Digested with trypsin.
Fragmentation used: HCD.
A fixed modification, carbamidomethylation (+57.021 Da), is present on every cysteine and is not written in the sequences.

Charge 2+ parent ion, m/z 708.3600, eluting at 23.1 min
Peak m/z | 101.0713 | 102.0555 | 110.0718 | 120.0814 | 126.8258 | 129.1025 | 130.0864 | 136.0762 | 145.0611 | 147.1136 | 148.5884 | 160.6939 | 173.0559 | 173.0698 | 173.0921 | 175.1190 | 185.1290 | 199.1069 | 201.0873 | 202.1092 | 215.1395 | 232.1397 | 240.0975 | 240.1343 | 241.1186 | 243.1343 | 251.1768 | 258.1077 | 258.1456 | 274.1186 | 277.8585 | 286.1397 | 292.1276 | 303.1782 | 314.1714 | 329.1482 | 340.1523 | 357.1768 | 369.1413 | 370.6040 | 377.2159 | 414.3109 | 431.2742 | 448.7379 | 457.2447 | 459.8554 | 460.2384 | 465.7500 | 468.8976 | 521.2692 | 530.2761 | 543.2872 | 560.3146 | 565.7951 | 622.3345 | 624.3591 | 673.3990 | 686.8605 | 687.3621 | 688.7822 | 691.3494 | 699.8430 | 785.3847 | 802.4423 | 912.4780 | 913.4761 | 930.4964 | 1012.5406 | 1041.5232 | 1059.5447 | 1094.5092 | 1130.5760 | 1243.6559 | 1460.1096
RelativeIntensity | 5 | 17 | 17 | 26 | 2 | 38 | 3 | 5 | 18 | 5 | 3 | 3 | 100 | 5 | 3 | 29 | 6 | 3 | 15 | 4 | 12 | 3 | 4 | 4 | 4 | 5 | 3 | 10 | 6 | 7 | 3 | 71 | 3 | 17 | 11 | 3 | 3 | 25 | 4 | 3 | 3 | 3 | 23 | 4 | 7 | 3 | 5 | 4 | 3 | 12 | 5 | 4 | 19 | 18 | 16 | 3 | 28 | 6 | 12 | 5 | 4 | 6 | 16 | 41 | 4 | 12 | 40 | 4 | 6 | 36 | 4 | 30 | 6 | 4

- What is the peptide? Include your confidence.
  (carb)-ELAEQELEKQR
Est. probability: 99%
Other candidates: none found

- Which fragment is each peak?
  175.1190 y_1+, 303.1782 y_2+, 431.2742 y_3+, 560.3146 y_4+, 673.3990 y_5+, 802.4423 y_6+, 930.4964 y_7+, 465.7500 y_7++, 1059.5447 y_8+, 530.2761 y_8++, 1130.5760 y_9+, 565.7951 y_9++, 1243.6559 y_10+, 622.3345 y_10++, 173.0559 b_1+, 286.1397 b_2+, 357.1768 b_3+, 543.2872 y_4-NH3+, 913.4761 y_7-NH3+, 457.2447 y_7-NH3++, 1041.5232 y_8-H2O+, 521.2692 y_8-H2O++, 145.0611 a_1+, 258.1456 a_2+, 699.8430 precursor-NH3++, 173.0921 internal-AE-CO, 185.1290 internal-LA, 201.0873 internal-AE, 215.1395 internal-EL-CO, 240.0975 internal-EQ-H2O, 243.1343 internal-EL, 258.1077 internal-EQ, 314.1714 internal-LAE, 329.1482 internal-AEQ, 101.0713 immonium Q, 102.0555 immonium E

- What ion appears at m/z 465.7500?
  At m/z 465.7500 the ion is y_7++, which denotes the last 7 residues (QELEKQR), charge 2+.

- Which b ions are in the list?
  b1, b2 and b3.

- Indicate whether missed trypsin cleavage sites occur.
  The chain stayed uncut after K9, which makes 1.

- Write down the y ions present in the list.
  y1, y2, y3, y4, y5, y6, y7, y8, y9 and y10.